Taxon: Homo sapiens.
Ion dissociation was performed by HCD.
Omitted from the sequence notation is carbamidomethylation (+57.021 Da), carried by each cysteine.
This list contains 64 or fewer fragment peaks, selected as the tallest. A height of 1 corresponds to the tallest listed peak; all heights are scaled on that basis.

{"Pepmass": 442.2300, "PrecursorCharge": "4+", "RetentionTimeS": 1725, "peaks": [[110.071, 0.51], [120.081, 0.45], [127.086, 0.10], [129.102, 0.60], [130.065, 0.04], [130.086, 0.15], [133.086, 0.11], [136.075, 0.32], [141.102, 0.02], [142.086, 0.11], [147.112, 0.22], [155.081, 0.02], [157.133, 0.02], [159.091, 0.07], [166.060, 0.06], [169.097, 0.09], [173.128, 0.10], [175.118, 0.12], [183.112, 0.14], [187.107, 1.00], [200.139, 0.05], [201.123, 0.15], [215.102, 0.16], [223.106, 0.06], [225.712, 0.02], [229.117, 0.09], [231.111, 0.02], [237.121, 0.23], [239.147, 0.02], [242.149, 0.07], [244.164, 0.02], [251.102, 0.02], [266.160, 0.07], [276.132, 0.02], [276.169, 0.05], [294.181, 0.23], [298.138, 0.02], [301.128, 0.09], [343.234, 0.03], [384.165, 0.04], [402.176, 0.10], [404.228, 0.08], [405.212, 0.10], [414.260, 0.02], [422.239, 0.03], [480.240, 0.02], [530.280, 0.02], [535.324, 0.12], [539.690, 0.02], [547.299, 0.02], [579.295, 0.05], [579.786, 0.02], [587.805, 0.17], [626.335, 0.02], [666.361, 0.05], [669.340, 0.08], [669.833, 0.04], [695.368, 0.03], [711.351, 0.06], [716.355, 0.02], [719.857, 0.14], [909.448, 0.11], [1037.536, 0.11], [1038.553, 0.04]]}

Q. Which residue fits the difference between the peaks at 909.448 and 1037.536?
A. That is a gap of 128.088, so it matches lysine (K) (residue mass 128.095).

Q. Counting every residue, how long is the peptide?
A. Residues: 14.

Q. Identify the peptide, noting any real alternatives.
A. LDVTYHKNEMLQFK
ID confidence: near certain, 99%

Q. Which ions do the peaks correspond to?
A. immonium H = 110.071; immonium F = 120.081; y1-H2O = 129.102; y1-NH3 = 130.086; immonium Y = 136.075; y1 = 147.112; int(DV-CO) = 187.107; a2 = 201.123; int(DV) = 215.102; b2 = 229.117; int(LQ) = 242.149; int(HK) = 266.160; int(QF) = 276.132; y2-H2O = 276.169; y2 = 294.181; int(YH) = 301.128; int(TYH-H2O) = 384.165; int(TYH) = 402.176; y3-H2O = 404.228; y3-NH3 = 405.212; y3 = 422.239; y11^3 = 480.240; y4 = 535.324; y9-NH3^2 = 579.295; y9^2 = 587.805; y5 = 666.361; y10^2 = 669.340; b6-H2O = 711.351; y11^2 = 719.857; y7 = 909.448; y8 = 1037.536

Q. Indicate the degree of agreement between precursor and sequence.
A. Calculation gives m/z 442.2290, hence an error of +2.3 ppm.

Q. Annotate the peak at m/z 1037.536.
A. The peak at m/z 1037.536 comes from y8, that is, the last 8 residues (KNEMLQFK), charge 1+.

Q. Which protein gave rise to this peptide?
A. Maltase-glucoamylase (MGAM, O43451), residues 1040 to 1053.